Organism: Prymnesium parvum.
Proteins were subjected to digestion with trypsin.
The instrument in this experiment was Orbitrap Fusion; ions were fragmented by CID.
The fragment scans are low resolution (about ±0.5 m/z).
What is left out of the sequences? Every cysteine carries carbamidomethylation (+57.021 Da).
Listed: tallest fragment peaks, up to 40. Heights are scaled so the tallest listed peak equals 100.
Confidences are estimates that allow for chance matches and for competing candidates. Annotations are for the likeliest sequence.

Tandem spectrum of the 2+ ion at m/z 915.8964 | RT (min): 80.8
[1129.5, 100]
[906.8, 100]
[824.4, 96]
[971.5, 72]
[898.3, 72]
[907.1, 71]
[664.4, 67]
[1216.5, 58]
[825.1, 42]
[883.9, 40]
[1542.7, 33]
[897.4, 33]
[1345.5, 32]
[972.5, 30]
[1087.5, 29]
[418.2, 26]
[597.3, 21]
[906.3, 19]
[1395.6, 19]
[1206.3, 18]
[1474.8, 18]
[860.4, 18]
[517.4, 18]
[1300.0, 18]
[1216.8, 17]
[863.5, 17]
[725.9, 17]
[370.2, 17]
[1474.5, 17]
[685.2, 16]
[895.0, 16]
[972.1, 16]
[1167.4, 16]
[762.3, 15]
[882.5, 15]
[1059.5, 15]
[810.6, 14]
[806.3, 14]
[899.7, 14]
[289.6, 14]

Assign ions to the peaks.
- y4, 418.2
- y5, 517.4
- b5-H2O, 597.3
- y6, 664.4
- b6-NH3, 685.2
- y7-H2O, 806.3
- y7, 824.4
- b8, 860.4
- parent-H2O^2, 906.8
- y8, 971.5
- y10, 1129.5
- b10, 1167.4
- y11, 1216.5
- y12, 1345.5
- b12-H2O, 1395.6
- y13, 1474.8
- b13, 1542.7

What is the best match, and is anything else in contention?
QVEEESGTFCFVEGGR
Chance of being right: 99%

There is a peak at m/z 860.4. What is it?
The ion observed at m/z 860.4 is b8. It represents the first 8 residues (QVEEESGT), charge 1+.

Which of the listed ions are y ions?
y4, y5, y6, y7, y8, y10, y11, y12 and y13.